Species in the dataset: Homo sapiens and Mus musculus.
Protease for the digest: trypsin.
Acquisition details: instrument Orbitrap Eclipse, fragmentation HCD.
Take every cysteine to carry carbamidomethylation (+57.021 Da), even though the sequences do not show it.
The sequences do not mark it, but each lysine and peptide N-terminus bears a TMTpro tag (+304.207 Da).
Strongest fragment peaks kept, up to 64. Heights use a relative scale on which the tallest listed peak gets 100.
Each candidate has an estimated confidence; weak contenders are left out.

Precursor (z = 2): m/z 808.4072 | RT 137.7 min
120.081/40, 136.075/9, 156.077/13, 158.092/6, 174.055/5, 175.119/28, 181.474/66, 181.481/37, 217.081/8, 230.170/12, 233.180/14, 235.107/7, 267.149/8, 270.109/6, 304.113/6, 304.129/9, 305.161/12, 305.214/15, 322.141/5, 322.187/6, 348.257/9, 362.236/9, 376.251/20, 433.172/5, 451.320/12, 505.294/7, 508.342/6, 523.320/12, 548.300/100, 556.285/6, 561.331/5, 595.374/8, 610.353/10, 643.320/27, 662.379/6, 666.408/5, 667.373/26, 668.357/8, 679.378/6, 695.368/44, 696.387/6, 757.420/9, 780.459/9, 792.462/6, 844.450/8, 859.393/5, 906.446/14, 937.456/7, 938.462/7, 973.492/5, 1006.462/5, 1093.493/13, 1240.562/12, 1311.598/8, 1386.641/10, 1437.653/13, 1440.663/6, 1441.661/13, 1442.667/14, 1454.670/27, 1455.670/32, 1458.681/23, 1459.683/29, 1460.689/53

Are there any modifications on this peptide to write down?
No, none.

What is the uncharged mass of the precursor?
Neutral mass = 2 × (m/z − 1.00728) = 1614.800 Da.

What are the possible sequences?
AFSFSESSFFR (0.99)

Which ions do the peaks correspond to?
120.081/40 Imm-F, 136.075/9 n/a, 156.077/13 n/a, 158.092/6 y1-NH3, 174.055/5 n/a, 175.119/28 y1, 181.474/66 n/a, 181.481/37 n/a, 217.081/8 n/a, 230.170/12 n/a, 233.180/14 n/a, 235.107/7 n/a, 267.149/8 n/a, 270.109/6 n/a, 304.113/6 int(SES), 304.129/9 int(SFS-H2O), 305.161/12 y2-NH3, 305.214/15 whole tag, 322.141/5 int(SFS), 322.187/6 y2, 348.257/9 a1, 362.236/9 n/a, 376.251/20 b1, 433.172/5 n/a, 451.320/12 n/a, 505.294/7 n/a, 508.342/6 n/a, 523.320/12 b2, 548.300/100 n/a, 556.285/6 y4, 561.331/5 n/a, 595.374/8 n/a, 610.353/10 b3, 643.320/27 y5, 662.379/6 n/a, 666.408/5 n/a, 667.373/26 n/a, 668.357/8 n/a, 679.378/6 n/a, 695.368/44 n/a, 696.387/6 n/a, 757.420/9 b4, 780.459/9 n/a, 792.462/6 n/a, 844.450/8 b5, 859.393/5 y7, 906.446/14 n/a, 937.456/7 n/a, 938.462/7 n/a, 973.492/5 b6, 1006.462/5 y8, 1093.493/13 y9, 1240.562/12 y10, 1311.598/8 n/a, 1386.641/10 n/a, 1437.653/13 n/a, 1440.663/6 n/a, 1441.661/13 n/a, 1442.667/14 n/a, 1454.670/27 n/a, 1455.670/32 n/a, 1458.681/23 n/a, 1459.683/29 n/a, 1460.689/53 n/a

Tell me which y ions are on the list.
y1, y2, y4, y5, y7, y8, y9 and y10.

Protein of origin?
Synapsin-2 (SYN2, Q92777, Homo sapiens), residues 546 to 556; the same sequence is also encoded elsewhere (other genes: 1).